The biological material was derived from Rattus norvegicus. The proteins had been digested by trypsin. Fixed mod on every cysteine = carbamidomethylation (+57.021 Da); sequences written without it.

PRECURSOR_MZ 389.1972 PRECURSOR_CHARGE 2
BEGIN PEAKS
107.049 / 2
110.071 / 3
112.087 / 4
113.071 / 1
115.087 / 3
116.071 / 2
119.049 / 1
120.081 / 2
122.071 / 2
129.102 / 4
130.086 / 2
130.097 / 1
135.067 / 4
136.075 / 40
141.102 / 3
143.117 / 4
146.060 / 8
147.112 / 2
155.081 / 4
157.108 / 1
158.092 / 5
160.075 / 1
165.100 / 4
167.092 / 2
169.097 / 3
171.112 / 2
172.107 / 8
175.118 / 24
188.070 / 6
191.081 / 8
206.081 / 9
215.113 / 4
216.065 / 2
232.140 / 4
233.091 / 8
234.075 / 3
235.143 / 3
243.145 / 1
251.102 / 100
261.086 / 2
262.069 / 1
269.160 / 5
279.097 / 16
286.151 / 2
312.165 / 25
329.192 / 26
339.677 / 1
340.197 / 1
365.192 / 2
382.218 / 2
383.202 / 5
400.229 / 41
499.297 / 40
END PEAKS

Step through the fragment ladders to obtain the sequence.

Precursor m/z = 389.1972, charge = 2+, neutral mass = 776.380 Da.

y ions, from the C-terminus, starting at water plus a proton (19.018):
y1 175.118: +156.100 = R
y2 232.140: +57.022 = G
y3 329.192: +97.052 = P
y4 400.229: +71.037 = A
y5 499.297: +99.068 = V
Delta mass, final y ion to intact peptide (MH+): 278.09 = a gap that fits D + Y, or F + M, or M + M(+15.99) (order open)

Together the steps give [278.09 Da]VAPGR, with each open stretch written as its mass.

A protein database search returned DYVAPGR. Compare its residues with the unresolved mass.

278.09 = DY (calculated 278.090)
Its calculated mass is 776.382 Da, and the precursor gives 776.380.

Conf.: 0.99
Matched peaks:
112.087 immonium R-NH3
136.075 immonium Y
141.102 int AP-CO
143.117 int VA-CO
155.081 int PG
157.108 y1-H2O
158.092 y1-NH3
169.097 int AP
171.112 int VA
175.118 y1
215.113 y2-NH3
232.140 y2
251.102 a2
261.086 b2-H2O
279.097 b2
312.165 y3-NH3
329.192 y3
382.218 y4-H2O
383.202 y4-NH3
400.229 y4
499.297 y5